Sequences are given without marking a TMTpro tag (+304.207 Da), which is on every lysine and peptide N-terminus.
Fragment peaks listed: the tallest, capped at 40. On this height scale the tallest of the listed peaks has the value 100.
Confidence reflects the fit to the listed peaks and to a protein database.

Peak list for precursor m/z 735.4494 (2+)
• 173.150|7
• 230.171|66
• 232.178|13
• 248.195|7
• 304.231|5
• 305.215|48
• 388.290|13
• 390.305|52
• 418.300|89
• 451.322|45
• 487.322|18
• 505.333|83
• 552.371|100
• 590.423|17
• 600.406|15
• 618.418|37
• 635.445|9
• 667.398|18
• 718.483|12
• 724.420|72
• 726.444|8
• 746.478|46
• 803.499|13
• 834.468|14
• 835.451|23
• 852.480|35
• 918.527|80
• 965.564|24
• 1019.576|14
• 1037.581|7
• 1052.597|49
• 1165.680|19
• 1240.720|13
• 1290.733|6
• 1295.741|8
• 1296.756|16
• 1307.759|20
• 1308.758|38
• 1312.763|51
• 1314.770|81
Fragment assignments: 451.32: y1 +K, 552.37: y2 +T, 667.40: y3 +D, 724.42: y4 +G, 852.48: y5 +Q, 965.56: y6 +L, 1052.60: y7 +S, 418.30: b1 +L, 505.33: b2 +S, 618.42: b3 +L, 746.48: b4 +Q, 803.50: b5 +G, 918.53: b6 +D, 1019.58: b7 +T, 834.47: y5-18, 835.45: y5-17, 487.32: b2-18, 600.41: b3-18, 390.31: a1, 590.42: a3, 718.48: a4, 726.44: prec-18^2, 305.22: intact tag
Likeliest peptide: LSLQGDTK (99%)
Modifications: only the fixed ones | Formula: C52[13C]14H114N12[15N]4O20 | Precursor mass error: +6.5 ppm | Backbone bonds with an ion: 7 of 7 | Protein match: Carboxylesterase 1F (Ces1f, Q91WU0) | Location: 305-312 | Protein's organism: Mus musculus | Order taken from the database: none

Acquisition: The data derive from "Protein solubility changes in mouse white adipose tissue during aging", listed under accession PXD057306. Material from Mus musculus was analysed. Tissue fractions run on short SDS gels, in-gel trypsin digestion, 18-plex TMT labeling, pooling, basic pH reverse phase fractionation; nano C18 90 min gradient, Q Exactive HF data-dependent HCD MS/MS. Conditions of this sample: run type: fraction series; material: white adipose tissue; fraction: basic pH reverse phase fraction 34. Enzymatic digestion was performed using trypsin. Fragmentation was carried out by HCD, with Q Exactive HF as the instrument.